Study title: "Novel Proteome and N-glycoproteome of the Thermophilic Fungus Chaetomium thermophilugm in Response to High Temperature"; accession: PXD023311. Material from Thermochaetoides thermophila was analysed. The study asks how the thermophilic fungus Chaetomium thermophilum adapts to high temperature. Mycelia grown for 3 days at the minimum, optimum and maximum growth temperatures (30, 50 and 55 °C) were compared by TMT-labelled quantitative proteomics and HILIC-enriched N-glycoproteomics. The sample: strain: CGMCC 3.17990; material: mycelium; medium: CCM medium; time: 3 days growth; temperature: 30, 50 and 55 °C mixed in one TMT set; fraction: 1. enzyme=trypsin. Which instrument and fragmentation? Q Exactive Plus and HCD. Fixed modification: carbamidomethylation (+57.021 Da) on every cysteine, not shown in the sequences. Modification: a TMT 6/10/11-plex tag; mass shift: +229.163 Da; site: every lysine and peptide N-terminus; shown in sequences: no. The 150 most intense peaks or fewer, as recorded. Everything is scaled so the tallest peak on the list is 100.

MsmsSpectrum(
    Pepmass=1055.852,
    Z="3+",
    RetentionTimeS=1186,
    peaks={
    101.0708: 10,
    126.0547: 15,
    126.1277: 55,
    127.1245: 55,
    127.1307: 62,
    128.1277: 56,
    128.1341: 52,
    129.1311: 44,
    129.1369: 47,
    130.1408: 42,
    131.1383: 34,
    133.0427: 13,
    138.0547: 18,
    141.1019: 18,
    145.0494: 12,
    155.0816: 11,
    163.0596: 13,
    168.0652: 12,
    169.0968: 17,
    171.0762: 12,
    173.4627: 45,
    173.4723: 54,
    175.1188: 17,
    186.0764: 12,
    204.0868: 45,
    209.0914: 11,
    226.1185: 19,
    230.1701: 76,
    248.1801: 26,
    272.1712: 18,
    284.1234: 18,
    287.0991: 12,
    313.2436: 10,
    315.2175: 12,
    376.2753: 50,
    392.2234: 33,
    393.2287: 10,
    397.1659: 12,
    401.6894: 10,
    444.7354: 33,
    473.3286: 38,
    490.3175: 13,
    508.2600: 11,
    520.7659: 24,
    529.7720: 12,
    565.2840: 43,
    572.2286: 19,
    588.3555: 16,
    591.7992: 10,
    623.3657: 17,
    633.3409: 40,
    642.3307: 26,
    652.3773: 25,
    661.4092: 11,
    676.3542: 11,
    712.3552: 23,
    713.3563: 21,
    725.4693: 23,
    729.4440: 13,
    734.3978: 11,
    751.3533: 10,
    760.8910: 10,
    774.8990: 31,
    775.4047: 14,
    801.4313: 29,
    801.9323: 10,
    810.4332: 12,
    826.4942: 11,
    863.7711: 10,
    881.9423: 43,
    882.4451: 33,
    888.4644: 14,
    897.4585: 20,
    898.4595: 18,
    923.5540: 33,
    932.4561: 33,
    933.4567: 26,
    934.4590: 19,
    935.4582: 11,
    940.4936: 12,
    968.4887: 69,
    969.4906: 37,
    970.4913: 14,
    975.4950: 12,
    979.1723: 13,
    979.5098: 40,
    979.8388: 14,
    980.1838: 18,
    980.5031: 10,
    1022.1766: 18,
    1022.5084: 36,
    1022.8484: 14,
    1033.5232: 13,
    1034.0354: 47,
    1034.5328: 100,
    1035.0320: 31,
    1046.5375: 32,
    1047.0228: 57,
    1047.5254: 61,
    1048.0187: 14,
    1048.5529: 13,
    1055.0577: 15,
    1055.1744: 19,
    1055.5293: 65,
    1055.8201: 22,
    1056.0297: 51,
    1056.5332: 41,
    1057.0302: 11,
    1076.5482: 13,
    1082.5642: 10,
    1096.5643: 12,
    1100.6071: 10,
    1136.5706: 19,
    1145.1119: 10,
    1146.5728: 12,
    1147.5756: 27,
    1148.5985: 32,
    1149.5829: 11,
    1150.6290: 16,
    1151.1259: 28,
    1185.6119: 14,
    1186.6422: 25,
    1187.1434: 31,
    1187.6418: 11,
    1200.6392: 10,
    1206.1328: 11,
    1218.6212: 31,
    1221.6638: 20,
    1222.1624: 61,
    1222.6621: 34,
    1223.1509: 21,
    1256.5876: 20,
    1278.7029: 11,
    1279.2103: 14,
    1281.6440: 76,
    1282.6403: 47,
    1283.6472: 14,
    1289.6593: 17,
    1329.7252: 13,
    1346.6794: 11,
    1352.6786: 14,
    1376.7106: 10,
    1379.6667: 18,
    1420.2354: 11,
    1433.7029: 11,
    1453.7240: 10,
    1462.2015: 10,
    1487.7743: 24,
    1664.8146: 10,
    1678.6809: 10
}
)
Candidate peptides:
  EQPQQQQCPPNMQYQQPPQQPK (strong, 90%)
Modified residues: only the fixed ones
Bond coverage: 9 of 21
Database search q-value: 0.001
From protein: [histone H3]-trimethyl-L-lysine(9) demethylase (CTHT_0001780, G0RZ57)
Measured neutral mass: 3164.534 Da
Residues whose order the peaks leave open: E1-Q6, P9-N11, M12-Q16
Interpreted peaks:
- whole tag, 230.1701
- b6, 968.4887
- tag reporter, 127.1307
- tag reporter, 128.1277
- tag reporter, 126.1277
- tag reporter, 127.1245
- tag reporter, 128.1341
- y1, 376.2753
- tag reporter, 129.1369
- tag reporter, 129.1311
- tag reporter, 130.1408
- y2, 473.3286
- b6 M+1, 969.4906
- tag reporter, 131.1383
- y6, 923.5540
- y11(2+), 801.4313
- b8, 1256.5876
- b6 M+2, 970.4913
- y4, 729.4440
- immonium C(cam), 133.0427
- b7, 1096.5643
- y5, 826.4942
- immonium Q, 101.0708
- y11(2+) M+1, 801.9323